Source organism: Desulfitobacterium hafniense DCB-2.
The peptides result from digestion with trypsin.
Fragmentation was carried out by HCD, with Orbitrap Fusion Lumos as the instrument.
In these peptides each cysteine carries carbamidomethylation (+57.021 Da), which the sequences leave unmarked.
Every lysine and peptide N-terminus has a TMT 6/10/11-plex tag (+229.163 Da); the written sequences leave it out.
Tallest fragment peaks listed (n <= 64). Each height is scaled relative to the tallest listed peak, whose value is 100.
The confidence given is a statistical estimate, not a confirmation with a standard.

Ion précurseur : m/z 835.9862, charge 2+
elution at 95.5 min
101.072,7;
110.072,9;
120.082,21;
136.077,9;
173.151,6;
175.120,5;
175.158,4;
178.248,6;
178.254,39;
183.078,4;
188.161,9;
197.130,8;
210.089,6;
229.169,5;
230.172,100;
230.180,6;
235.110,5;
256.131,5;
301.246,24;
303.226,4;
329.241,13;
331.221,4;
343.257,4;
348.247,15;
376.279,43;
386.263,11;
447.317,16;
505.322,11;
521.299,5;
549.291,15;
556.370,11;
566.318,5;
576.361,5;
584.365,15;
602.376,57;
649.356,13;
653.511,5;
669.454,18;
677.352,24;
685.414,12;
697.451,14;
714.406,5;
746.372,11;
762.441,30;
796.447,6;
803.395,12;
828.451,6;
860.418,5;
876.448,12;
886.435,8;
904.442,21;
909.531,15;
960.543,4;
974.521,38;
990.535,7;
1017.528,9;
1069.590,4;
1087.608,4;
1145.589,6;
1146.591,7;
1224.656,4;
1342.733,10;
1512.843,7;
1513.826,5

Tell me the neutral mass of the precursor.
1669.958 Da; that is (m/z − 1.00728) times 2.

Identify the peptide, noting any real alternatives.
- VGPTLPDWEAK [0.99]

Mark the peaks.
ion	m/z
whole tag	230.172
GPT internal	256.131
a1	301.246
b1	329.241
y1	376.279
b2	386.263
y2	447.317
a4	556.370
y3	576.361
b4	584.365
a5	669.454
b5	697.451
y4	762.441
b7	909.531
y6	974.521
y7-H2O	1069.590
y7	1087.608
b9	1224.656
y10	1342.733